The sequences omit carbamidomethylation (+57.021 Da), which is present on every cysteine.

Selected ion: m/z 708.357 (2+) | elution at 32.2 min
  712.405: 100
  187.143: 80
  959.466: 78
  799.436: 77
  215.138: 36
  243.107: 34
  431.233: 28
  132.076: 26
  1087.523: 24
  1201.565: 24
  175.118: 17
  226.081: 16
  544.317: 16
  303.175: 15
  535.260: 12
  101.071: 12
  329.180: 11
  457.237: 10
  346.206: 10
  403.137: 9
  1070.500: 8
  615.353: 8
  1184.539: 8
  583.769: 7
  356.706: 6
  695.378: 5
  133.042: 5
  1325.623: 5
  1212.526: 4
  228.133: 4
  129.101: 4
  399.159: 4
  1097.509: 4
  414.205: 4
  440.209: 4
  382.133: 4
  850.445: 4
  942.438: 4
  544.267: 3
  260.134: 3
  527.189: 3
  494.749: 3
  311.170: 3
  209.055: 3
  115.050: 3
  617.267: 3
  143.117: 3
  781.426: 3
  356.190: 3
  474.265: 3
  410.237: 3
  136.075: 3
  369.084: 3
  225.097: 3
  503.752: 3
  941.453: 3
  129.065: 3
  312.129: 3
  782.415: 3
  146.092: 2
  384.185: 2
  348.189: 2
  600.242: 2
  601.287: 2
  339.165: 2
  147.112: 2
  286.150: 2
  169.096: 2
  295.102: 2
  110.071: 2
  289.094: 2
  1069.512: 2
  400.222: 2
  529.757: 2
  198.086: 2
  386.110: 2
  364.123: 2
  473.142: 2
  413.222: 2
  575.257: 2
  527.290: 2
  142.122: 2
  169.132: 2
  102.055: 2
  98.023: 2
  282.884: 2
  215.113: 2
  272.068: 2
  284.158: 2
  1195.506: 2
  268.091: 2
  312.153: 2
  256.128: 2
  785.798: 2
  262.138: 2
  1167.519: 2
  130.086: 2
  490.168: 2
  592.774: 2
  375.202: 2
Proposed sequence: TLNQCSPALQQR [firm]
Elemental formula: C57H98N20O20S | Share of listed intensity explained: 80% | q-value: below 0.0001 | Observed mass: 1414.699 Da | Order not shown by the fragments: T1-L2
Identified fragments: y1 +R = 175.118, y2 +Q = 303.175, y3 +Q = 431.233, y4 +L = 544.317, y5 +A = 615.353, y6 +P = 712.405, y6²⁺ = 356.706, y7 +S = 799.436, y7²⁺ = 400.222, y8 +C = 959.466, y9 +Q = 1087.523, y9²⁺ = 544.267, y10 +N = 1201.565, y10²⁺ = 601.287, b2 +TL = 215.138, b3 +N = 329.180, b4 +Q = 457.237, b5 +C = 617.267, y2-NH3 = 286.150, y3-H2O = 413.222, y3-NH3 = 414.205, y4-NH3 = 527.290, y6-NH3 = 695.378, y6-NH3²⁺ = 348.189, y7-H2O = 781.426, y7-NH3 = 782.415, y8-H2O = 941.453, y8-NH3 = 942.438, y9-H2O = 1069.512, y9-NH3 = 1070.500, y9-H2O²⁺ = 535.260, y10-NH3 = 1184.539, y10-NH3²⁺ = 592.774, b3-H2O = 311.170, b3-NH3 = 312.153, b4-NH3 = 440.209, b5-NH3 = 600.242, a2 = 187.143, PA internal = 169.096, NQ-CO internal = 215.113, LN internal = 228.133, NQ internal = 243.107, SPA internal = 256.128, QC internal = 289.094, LNQ internal = 356.190, NQC internal = 403.137, PALQ internal = 410.237, NQCS internal = 490.168, Imm-Q = 101.071, Imm-C(cam) = 133.042

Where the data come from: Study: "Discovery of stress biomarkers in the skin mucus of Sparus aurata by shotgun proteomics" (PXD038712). Biological source: Sparus aurata. Peptides were produced with trypsin as the protease. MS/MS acquired on Q Exactive.